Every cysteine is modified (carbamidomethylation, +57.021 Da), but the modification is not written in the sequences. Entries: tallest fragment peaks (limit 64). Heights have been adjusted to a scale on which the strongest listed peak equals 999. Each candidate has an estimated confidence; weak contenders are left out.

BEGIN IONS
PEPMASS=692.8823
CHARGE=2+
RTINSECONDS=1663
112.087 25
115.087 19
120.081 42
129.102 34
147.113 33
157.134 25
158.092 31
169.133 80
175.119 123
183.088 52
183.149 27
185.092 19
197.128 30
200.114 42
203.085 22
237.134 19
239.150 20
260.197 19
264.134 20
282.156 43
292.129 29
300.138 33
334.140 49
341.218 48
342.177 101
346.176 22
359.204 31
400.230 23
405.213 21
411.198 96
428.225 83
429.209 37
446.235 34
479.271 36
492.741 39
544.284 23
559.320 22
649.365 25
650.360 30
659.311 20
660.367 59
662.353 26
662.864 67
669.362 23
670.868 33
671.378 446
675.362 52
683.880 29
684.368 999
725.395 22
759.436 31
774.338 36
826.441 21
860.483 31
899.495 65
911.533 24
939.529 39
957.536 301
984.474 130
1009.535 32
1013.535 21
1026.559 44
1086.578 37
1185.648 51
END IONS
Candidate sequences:
* [+43.0058]-RVEPTVTISPSR | near certain, 99%
Modifications: carbamylation on the N-terminus; Monoisotopic mass: 1383.7470 Da; Precursor mass error: +2.2 ppm; Explained intensity: 60%; Cleavages seen: 10 of 11; Protein: HLA class II histocompatibility antigen, DQ beta 1 chain (HLA-DQB1, P01920); Residues: 126-137; Taxon: Homo sapiens; Observed mass: 1383.750 Da; Residues whose order the peaks leave open: P10-S11
Matched peaks:
684.368 → precursor-NH3++
957.536 → y9
175.119 → y1
342.177 → y3-NH3
411.198 → b3-NH3
428.225 → b3
660.367 → y6
1185.648 → y11
1026.559 → b9
282.156 → b2-NH3
200.114 → b1
939.529 → b8
429.209 → y4-NH3
1086.578 → y10
479.271 → y9++
446.235 → y4
1009.535 → b9-NH3
759.436 → y7
860.483 → y8
359.204 → y3
158.092 → y1-NH3
683.880 → precursor-H2O++
112.087 → imm. R-NH3
911.533 → a8
400.230 → a3
559.320 → y5
725.395 → b6
826.441 → b7
405.213 → b7-NH3++
185.092 → SP internal

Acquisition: Origin (species): Homo sapiens. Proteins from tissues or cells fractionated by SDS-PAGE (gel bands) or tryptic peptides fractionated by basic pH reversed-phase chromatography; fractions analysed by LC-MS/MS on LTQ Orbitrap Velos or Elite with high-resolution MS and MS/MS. Experimental condition: clinical group: histologically normal; time: adult; material: lung; extract: basic reversed-phase peptide fractionation; method: basic reversed-phase fractionation, LTQ Orbitrap Velos; fraction: 02. Cleavage enzyme: trypsin. Peptides were fragmented with HCD.